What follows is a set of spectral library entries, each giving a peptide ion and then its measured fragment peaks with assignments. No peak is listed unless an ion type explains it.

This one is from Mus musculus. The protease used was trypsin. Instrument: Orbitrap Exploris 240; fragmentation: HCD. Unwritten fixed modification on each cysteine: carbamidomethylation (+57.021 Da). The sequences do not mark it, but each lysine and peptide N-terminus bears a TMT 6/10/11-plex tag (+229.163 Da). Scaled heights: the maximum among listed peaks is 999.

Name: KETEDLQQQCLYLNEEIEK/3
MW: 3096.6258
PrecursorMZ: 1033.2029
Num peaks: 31
136.074 139 Y immonium
230.166 470 tag ion
244.089 103 int NE
376.270 519 y1
391.192 75 int YLN
505.311 395 y2
531.289 999 b5²⁺
587.831 250 b6²⁺
618.393 264 y3
651.859 607 b7²⁺
715.886 705 b8²⁺
729.419 91 y4-H2O
747.433 312 y4
770.915 103 b9-H2O²⁺
779.917 440 b9²⁺
851.418 82 b10-NH3²⁺
851.920 150 b10-NH3²⁺+i
859.927 255 b10²⁺
876.471 218 y5
916.468 118 b11²⁺
973.485 109 y6-NH3
990.515 397 y6
998.001 76 b12²⁺
1061.573 500 b5
1103.596 296 y7
1174.656 129 b6
1266.659 277 y8
1302.710 205 b7
1379.741 96 y9
1430.765 124 b8
1431.767 158 b8+i
Reliability: 0.99

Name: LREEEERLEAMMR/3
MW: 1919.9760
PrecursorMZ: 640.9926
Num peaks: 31
112.085 141 R-NH3 immonium
158.090 116 y1-NH3
175.116 579 y1
230.167 302 tag ion
289.128 82 y2-NH3
453.729 115 y7²⁺
482.321 66 b2-NH3
508.228 262 y4
508.260 63 b6²⁺
518.249 445 y8²⁺
577.795 93 b7-NH3²⁺
582.770 60 y9²⁺
583.272 83 y9²⁺+i
586.309 59 b7²⁺
611.362 70 b3-NH3
634.334 88 b8-NH3²⁺
635.314 760 parent-NH3³⁺
635.648 999 parent-NH3³⁺+i
637.268 195 y5
698.854 208 b9-NH3²⁺
707.370 101 b9²⁺
734.373 165 b10-NH3²⁺
740.400 102 b4-NH3
742.887 97 b10²⁺
750.352 288 y6
808.404 109 b11²⁺
808.907 130 b11²⁺+i
858.475 108 a5
869.443 95 b5-NH3
886.468 158 b5
1015.511 68 b6
Reliability: 0.99

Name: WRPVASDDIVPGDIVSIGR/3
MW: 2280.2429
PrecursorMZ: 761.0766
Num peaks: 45
112.085 14 R-NH3 immonium
155.079 19 int PG
158.090 15 y1-NH3
175.116 57 y1
201.120 18 int SI
215.111 25 y2-NH3
230.166 22 tag ion
232.137 23 y2
270.104 137 int PGD
318.088 13 int SDD
345.219 17 y3
355.192 75 int PVAS
383.186 69 int PGDI
432.250 72 y4
457.251 35 y9²⁺
482.253 37 int PGDIV
521.279 113 b7²⁺
531.316 89 y5
555.316 38 b2-NH3
569.283 19 int PGDIVS
569.786 23 b8-H2O²⁺
572.341 21 b2
578.791 999 b8²⁺
585.241 12 int PVASDD
635.333 121 b9²⁺
644.398 216 y6
684.865 61 b10²⁺
751.433 37 b4-NH3
759.422 59 y7
816.443 152 y8
819.414 32 b13²⁺
822.468 21 b5-NH3
895.484 20 y9-H2O
896.469 24 y9-NH3
913.494 590 y9
1012.561 59 y10
1041.550 39 b7
1125.643 48 y11
1139.549 64 b8-NH3
1156.575 361 b8
1240.667 28 y12
1252.634 12 b9-NH3
1269.657 70 b9
1340.728 77 a10
1368.723 34 b10
Reliability: 0.99